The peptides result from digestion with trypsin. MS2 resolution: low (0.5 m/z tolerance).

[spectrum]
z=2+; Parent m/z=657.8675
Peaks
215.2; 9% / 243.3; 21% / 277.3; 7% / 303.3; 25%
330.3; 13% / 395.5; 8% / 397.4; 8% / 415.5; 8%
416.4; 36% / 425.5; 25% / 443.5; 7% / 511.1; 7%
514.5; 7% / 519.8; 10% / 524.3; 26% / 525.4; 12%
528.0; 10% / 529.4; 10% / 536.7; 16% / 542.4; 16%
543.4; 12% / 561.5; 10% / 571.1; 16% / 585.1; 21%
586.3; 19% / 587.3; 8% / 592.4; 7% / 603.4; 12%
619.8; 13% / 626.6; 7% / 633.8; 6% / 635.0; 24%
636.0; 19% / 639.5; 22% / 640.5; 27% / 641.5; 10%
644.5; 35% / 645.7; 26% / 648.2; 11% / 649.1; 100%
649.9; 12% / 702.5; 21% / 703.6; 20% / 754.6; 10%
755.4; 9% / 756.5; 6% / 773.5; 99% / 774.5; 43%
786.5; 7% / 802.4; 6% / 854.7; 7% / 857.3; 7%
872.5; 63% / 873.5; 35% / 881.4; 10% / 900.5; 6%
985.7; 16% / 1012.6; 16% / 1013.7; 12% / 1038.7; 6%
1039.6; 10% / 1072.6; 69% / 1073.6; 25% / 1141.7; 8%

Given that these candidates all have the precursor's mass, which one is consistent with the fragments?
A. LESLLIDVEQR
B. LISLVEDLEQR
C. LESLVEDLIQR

C

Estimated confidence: 0.99
Ion assignments:
215.2 a2
243.3 b2
303.3 y2
330.3 b3
416.4 y3
529.4 y4
542.4 b5
592.4 y10-H2O(2+)
644.5 y5
649.1 prec-H2O(2+)
773.5 y6
774.5 y6+i
786.5 b7
872.5 y7
873.5 y7+i
985.7 y8
1012.6 b9
1013.7 b9+i
1072.6 y9
1073.6 y9+i